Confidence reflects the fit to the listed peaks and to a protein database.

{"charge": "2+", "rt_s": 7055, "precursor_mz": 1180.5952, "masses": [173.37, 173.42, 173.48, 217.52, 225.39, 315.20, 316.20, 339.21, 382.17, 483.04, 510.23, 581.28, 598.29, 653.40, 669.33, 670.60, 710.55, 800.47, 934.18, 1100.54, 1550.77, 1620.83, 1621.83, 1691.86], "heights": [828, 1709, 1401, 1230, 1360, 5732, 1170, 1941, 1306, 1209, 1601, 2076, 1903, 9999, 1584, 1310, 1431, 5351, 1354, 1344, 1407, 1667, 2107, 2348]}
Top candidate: AAAQANAAAADDTSAFIFPQIPAK (0.90)
Intensity explained: 61%
Protein match: Na+/glutamate symporter (WMQ36_16790, A0ABV1DBV4)
Protein positions: 223-246
Organism: Enterocloster hominis
Observed mass: 2359.176 Da
Order taken from the database: A1-A7, A10-I17, P19-I21, P22-K24
Fragment ions: 653.40 [y6] | 315.20 [y3] | 800.47 [y7] | 1691.86 [y16] | 1621.83 [y15 13C] | 598.29 [b7] | 1620.83 [y15] | 510.23 [b6-NH3] | 669.33 [b8]

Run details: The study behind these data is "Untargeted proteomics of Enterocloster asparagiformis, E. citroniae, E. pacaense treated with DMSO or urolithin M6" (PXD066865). Protease: trypsin. Tandem mass spectra were obtained on Orbitrap Fusion.